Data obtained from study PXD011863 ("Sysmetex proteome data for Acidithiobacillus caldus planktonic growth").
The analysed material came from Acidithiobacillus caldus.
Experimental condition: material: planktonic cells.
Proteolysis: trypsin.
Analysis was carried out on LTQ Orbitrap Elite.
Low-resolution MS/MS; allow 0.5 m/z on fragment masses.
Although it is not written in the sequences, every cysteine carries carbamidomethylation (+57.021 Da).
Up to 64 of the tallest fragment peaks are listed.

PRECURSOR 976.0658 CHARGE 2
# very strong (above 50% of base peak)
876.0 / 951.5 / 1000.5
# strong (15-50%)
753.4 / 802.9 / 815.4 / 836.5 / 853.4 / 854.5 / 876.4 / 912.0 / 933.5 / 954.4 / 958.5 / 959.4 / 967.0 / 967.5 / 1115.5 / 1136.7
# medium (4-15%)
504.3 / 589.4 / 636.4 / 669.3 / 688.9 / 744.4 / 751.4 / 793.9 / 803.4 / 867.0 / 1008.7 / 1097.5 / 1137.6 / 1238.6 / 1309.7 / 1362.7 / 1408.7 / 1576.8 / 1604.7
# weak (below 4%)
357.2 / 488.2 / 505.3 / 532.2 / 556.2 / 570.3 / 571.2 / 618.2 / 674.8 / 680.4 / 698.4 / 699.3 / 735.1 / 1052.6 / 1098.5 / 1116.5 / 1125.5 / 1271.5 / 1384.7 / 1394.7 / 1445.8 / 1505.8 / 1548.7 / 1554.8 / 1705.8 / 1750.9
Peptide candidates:
  TVPVGILRN[Deamidated]GKPETIEVK: 0.99
Mods: deamidation on N9
Backbone bonds with an ion: 12 of 17
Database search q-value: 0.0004
Taxon: Acidithiobacillus caldus
Precursor neutral mass: 1950.117 Da
What each peak is: [(488.2, "y4"), (589.4, "y5"), (815.4, "y7"), (1000.5, "y9"), (1115.5, "y10"), (1271.5, "y11"), (636.4, "y11(2+)"), (1384.7, "y12"), (1554.8, "y14"), (1750.9, "y16"), (876.0, "y16(2+)"), (680.4, "b7"), (836.5, "b8"), (951.5, "b9"), (1008.7, "b10"), (1136.7, "b11"), (1362.7, "b13"), (1576.8, "b15"), (1705.8, "b16"), (853.4, "b16(2+)"), (357.2, "y3-H2O"), (1097.5, "y10-H2O"), (867.0, "y16-H2O(2+)"), (933.5, "b9-H2O"), (1445.8, "b14-H2O"), (967.0, "precursor-H2O(2+)"), (1116.5, "y10+i"), (1137.6, "b11+i")]